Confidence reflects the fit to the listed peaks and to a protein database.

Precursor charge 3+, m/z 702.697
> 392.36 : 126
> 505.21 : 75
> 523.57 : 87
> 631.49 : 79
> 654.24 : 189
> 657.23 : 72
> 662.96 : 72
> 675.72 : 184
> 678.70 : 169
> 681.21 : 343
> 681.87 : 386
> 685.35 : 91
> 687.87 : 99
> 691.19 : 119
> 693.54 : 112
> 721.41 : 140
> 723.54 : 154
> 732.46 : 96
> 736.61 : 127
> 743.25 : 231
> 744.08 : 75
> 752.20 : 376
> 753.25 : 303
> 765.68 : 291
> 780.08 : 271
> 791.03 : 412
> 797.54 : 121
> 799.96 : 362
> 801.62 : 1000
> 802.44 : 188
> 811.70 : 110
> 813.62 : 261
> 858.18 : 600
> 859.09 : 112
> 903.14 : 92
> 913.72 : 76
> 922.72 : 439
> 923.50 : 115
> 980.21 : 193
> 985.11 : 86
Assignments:
| m/z | ion |
|---|---|
| 732.46 | y7 |
| 752.20 | y13^2 |
| 801.62 | y14^2 |
| 858.18 | y15^2 |
| 922.72 | y16^2 |
| 980.21 | y17^2 |
| 505.21 | b4 |
| 913.72 | y16-H2O^2 |
| 687.87 | y12^2 or b11^2 |
Top candidate: M(+15.99)DEIVQLWETLVAATDKK, probability 90%
Elemental formula: C93H152N22O31S
Calculated mass: 2105.0715 Da
Share of listed intensity explained: 35%
Source protein: SH3 domain-containing protein (BEMITA_LOCUS3371, A0A9P0CBB6)
Species: Bemisia tabaci
Neutral mass: 2105.069 Da
Stretches of unproven order: Q6-L11, V12-K18

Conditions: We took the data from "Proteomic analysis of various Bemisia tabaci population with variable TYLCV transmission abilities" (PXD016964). The sample comes from Bemisia tabaci. Sample conditions: material: whole adult insects; medium: cotton seedlings. Proteolytic enzyme: trypsin. Instrument used: LTQ Orbitrap Velos. The fragment scans are low resolution (about ±0.5 m/z).